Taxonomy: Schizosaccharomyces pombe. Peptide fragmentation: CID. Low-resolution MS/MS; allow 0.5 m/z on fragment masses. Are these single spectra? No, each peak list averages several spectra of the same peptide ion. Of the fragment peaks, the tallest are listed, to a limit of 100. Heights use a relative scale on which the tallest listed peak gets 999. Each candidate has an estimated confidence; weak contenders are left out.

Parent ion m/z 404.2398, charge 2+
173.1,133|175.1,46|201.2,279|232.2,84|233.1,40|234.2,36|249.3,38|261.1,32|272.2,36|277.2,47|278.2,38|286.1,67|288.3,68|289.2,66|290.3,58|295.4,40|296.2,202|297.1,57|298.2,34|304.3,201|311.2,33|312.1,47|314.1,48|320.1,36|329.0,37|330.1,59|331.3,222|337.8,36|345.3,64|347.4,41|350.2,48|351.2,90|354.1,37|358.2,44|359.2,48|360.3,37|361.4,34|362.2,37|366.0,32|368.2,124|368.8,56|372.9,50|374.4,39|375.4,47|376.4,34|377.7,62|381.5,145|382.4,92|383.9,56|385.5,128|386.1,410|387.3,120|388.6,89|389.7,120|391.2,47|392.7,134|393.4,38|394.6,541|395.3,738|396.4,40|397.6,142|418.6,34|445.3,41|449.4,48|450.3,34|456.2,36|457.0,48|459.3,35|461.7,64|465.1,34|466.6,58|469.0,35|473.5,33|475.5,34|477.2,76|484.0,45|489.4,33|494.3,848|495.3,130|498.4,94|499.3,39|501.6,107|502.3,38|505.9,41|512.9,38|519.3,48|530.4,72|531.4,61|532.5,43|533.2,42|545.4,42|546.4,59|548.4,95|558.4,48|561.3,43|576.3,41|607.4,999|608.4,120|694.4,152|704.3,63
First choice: LSIYVGR 99%
Theoretical neutral mass: 806.4650 Da | From protein: Choline kinase (SPAC13G7.12c, Q10276) | Protein positions: 152-158 | Order not fixed by the main ion series: none
What each peak is: 173.1 a2 | 175.1 y1 | 201.2 b2 | 232.2 y2 | 296.2 b3-H2O | 304.3 y5++ | 331.3 y3 | 395.3 precursor-H2O++ | 459.3 b4-H2O | 494.3 y4 | 495.3 y4 M+1 | 548.4 a5 | 558.4 b5-H2O | 576.3 b5 | 607.4 y5 | 608.4 y5 M+1 | 694.4 y6